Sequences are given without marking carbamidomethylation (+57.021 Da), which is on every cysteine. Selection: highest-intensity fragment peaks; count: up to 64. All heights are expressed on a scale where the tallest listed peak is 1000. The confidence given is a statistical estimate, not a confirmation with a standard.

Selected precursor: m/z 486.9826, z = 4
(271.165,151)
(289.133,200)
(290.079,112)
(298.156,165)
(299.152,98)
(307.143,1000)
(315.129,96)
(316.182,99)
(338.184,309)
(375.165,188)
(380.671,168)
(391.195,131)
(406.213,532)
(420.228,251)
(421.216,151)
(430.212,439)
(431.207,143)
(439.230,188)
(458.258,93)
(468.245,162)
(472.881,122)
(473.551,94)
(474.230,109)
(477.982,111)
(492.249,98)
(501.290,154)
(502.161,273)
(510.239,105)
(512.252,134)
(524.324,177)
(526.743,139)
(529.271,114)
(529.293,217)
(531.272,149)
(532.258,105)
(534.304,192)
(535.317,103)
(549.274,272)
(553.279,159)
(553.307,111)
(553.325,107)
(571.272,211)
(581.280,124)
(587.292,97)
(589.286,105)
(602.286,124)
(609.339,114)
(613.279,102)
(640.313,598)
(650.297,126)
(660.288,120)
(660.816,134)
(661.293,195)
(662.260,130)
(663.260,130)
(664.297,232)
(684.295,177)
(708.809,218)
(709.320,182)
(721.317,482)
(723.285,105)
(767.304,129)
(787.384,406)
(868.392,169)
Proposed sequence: WKDVPCEDKFSFVCK (0.99)
PTMs: only the fixed ones
Theoretical neutral mass: 1943.8910 Da
Precursor mass error: +5.3 ppm
Matched intensity: 40%
Backbone bonds with an ion: 8 of 14
Protein match: Lithostathine-1-alpha (REG1A, P05451)
Organism: Homo sapiens
Measured neutral mass: 1943.901 Da
Peak labels:
y2+ 307.143
y5+ 640.313
y3+ 406.213
b3+ 430.212
y6+ 787.384
internal-PCED 502.161
y11++ 708.809
y9-H2O++ 571.272
y2-H2O+ 289.133
b2-NH3+ 298.156
y4+ 553.279
b4-NH3+ 512.252
internal-DKF 391.195
y11+++ 472.881
y10++ 660.288
b4+ 529.271

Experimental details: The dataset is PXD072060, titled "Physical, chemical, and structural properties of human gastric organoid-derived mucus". Species in the dataset: Homo sapiens and Sus scrofa domesticus. Recorded for this sample: material: bioengineered gastric mucus (organoid air-liquid interface monolayer); strain: gastric organoid. The proteins were cleaved with trypsin. The measurements were made on Bruker Daltonics timsTOF series.